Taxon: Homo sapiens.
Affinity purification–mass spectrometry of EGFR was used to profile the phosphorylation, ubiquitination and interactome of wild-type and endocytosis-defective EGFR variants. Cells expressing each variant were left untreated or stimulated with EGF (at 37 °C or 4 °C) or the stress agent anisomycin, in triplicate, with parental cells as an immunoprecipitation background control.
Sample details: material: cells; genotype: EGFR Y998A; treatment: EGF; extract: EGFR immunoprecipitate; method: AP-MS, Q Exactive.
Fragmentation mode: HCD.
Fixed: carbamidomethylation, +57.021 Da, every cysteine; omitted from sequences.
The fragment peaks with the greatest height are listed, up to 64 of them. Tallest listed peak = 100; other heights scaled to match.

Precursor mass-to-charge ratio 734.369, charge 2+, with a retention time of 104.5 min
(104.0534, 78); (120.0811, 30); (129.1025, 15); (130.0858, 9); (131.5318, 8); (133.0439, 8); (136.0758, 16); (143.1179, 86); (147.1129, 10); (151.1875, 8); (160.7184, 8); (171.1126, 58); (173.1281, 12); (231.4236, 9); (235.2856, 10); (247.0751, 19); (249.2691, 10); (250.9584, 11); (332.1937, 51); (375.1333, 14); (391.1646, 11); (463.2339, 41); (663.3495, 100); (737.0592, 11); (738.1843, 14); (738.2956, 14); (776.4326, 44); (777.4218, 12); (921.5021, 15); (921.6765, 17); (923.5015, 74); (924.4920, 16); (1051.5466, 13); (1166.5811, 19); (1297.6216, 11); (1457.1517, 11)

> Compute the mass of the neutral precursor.
1466.723 Da, obtained as 2 × (m/z − 1.00728).

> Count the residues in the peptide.
13 residues long.

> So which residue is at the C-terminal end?
Lysine, K.

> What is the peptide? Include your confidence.
GIMDQFISLMGQK
Est. probability: 0.99

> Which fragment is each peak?
104.05,immonium M
120.08,immonium F
129.10,y(1)-H2O
130.09,y(1)-NH3
143.12,a(2)
147.11,y(1)
171.11,b(2)
247.08,MD internal
332.19,y(3)
375.13,MDQ internal
463.23,y(4)
663.35,y(6)
776.43,y(7)
923.50,y(8)
1051.55,y(9)
1166.58,y(10)
1297.62,y(11)

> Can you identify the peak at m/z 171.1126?
The peak at m/z 171.1126 comes from b(2), that is, the first 2 residues (GI), charge 1+.